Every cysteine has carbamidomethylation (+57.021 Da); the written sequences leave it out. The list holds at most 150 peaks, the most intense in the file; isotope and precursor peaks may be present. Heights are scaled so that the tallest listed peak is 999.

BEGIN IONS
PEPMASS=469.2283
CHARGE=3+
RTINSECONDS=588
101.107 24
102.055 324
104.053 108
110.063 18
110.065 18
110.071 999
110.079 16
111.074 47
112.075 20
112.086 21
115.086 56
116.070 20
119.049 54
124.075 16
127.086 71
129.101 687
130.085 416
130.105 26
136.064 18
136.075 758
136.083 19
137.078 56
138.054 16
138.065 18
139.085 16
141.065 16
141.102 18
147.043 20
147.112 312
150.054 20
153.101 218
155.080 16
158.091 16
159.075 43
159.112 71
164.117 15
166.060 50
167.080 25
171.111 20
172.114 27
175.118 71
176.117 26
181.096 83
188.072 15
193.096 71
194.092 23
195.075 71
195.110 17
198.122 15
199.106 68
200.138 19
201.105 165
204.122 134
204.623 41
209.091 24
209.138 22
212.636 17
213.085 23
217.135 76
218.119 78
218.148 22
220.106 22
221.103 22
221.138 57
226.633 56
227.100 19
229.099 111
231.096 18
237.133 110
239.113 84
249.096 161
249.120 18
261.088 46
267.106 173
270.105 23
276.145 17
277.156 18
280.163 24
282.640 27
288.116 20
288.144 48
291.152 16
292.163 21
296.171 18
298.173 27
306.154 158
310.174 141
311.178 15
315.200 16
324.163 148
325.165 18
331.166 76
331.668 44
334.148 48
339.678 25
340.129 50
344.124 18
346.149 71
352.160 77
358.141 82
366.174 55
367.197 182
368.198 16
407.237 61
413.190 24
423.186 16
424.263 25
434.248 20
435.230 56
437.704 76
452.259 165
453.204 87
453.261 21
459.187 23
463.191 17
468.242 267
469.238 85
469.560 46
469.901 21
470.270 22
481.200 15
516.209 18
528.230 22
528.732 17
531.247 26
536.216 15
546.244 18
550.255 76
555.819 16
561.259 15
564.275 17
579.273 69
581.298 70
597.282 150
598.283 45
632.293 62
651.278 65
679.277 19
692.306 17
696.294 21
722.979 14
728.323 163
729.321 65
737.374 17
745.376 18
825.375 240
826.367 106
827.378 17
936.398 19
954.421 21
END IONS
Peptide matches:
#1 KSVHEPMETGYK (confidence 0.99)
Modifications: none
Elemental formula: C61H96N16O20S
Cleavages seen: 8 of 11
From protein: ATP synthase subunit alpha (atpA, Q9K4D5)
Order not shown by the fragments: K1-V3, E8-T9
Marked peaks: 110.071 -> immonium H | 136.075 -> immonium Y | 129.101 -> y1-H2O+ | 130.085 -> y1-NH3+ | 102.055 -> immonium E | 147.112 -> y1+ | 825.375 -> y7+ | 367.197 -> y3+ | 267.106 -> int(HE) | 201.105 -> int(PM-CO) | 452.259 -> b4+ | 728.323 -> y6+ | 249.096 -> int(HE-H2O) | 306.154 -> int(SVH-H2O) | 597.282 -> y5+ | 324.163 -> int(SVH) | 310.174 -> y2+ | 229.099 -> int(PM) | 237.133 -> int(VH) | 104.053 -> immonium M | 453.204 -> int(SVHE) | 239.113 -> int(HE-CO) | 358.141 -> int(EPM) | 218.119 -> b4-NH3++ | 331.166 -> b6-NH3++ | 581.298 -> b5+ | 579.273 -> y5-H2O+ | 199.106 -> b2-NH3+ | 729.321 -> y6+ isotope | 137.078 -> immonium Y isotope | 435.230 -> b4-NH3+ | 226.633 -> b4++ | 366.174 -> int(VHE) | 340.129 -> int(EPM-H2O) | 111.074 -> immonium H isotope | 261.088 -> int(ME) | 598.283 -> y5+ isotope | 331.668 -> b6-NH3++ isotope | 159.075 -> int(TG) | 282.640 -> b5-NH3++ | 298.173 -> b3-NH3+ | 130.105 -> y1-H2O+ isotope | 339.678 -> b6++ | 424.263 -> a4+ | 209.091 -> int(EP-H2O) | 101.107 -> a1+ | 413.190 -> y7++ | 270.105 -> int(ETG-H2O) | 459.187 -> int(PMET) | 213.085 -> int(ET-H2O) | 209.138 -> int(VH-CO) | 954.421 -> y8+ | 453.261 -> b4+ isotope | 292.163 -> y2-H2O+ | 288.116 -> int(ETG) | 434.248 -> b4-H2O+ | 936.398 -> y8-H2O+ | 227.100 -> int(EP) | 516.209 -> int(PMETG) | 325.165 -> int(SVH) isotope | 546.244 -> y9++ | 231.096 -> int(ET) | 564.275 -> b5-NH3+ | 291.152 -> b5++ | 368.198 -> y3+ isotope | 315.200 -> b3+ | 141.065 -> int(TG-H2O) | 198.122 -> b2-H2O+ | 311.178 -> y2+ isotope

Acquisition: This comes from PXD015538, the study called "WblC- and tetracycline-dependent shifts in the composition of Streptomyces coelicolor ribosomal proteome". Species: Streptomyces coelicolor A3(2). YEME cultures treated with 0.25 µg/ml tetracycline for 2 h; 70S ribosomes purified by sucrose gradient, urea denatured, reduced, alkylated, trypsin digested, C18 cleaned; nanoLC C18 100 min gradient, Q Exactive HCD, label-free quantification in MaxQuant. Experimental condition: strain: A3(2); material: 70S ribosome fraction; genotype: wild type; treatment: untreated. Proteolysis was carried out with trypsin. Acquisition details: instrument Q Exactive, fragmentation HCD.